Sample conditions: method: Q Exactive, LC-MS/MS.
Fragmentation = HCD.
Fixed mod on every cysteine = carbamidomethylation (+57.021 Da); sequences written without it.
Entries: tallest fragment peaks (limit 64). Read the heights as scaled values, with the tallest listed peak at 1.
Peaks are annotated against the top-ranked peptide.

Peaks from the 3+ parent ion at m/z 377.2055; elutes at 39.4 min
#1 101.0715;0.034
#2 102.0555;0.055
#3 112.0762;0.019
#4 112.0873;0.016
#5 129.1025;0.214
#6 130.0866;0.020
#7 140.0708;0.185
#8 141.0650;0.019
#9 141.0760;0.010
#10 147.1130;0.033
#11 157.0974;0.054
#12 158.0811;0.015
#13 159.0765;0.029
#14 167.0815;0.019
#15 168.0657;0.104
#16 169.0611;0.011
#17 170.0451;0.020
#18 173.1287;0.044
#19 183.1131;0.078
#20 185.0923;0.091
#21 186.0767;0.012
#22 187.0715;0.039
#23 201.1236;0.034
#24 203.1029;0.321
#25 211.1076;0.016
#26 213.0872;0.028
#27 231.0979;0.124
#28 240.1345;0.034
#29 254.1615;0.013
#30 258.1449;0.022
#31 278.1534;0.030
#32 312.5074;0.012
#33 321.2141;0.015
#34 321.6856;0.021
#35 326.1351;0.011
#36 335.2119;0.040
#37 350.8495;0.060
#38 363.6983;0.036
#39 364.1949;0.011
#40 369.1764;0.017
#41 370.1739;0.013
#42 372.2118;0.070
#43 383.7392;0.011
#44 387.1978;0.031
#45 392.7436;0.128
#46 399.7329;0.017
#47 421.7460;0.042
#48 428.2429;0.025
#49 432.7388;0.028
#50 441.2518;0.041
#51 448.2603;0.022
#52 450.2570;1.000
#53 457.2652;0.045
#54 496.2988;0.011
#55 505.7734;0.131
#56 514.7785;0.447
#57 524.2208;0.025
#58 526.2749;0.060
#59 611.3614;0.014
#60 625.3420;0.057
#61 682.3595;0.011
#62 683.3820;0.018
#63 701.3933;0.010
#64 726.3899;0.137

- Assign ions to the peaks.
  387.1978 [y3], 321.6856 [y5^2], 421.7460 [y7^2], 514.7785 [y9^2], 231.0979 [b2], 450.2570 [b8^2], 370.1739 [y3-17], 526.2749 [y4-17], 625.3420 [y5-17], 505.7734 [y9-18^2], 213.0872 [b2-18], 369.1764 [b4-18], 441.2518 [b8-18^2], 203.1029 [a2], 129.1025 [int(GV-28)], 157.0974 [int(GV)], 159.0765 [int(EG-28)], 169.0611 [int(EG-18)], 173.1287 [int(VT-28)], 183.1131 [int(VT-18)], 187.0715 [int(EG)], 201.1236 [int(VT)], 240.1345 [int(GVT-18)], 254.1615 [int(RP)], 258.1449 [int(GVT)], 102.0555 [imm. E], 112.0873 [imm. R-17]

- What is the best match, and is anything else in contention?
  TEGVTVRRPD - 0.99

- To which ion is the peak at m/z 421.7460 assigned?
  The ion observed at m/z 421.7460 is y7^2. It represents the last 7 residues (VTVRRPD), charge 2+.

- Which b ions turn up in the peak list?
  b2 and b8.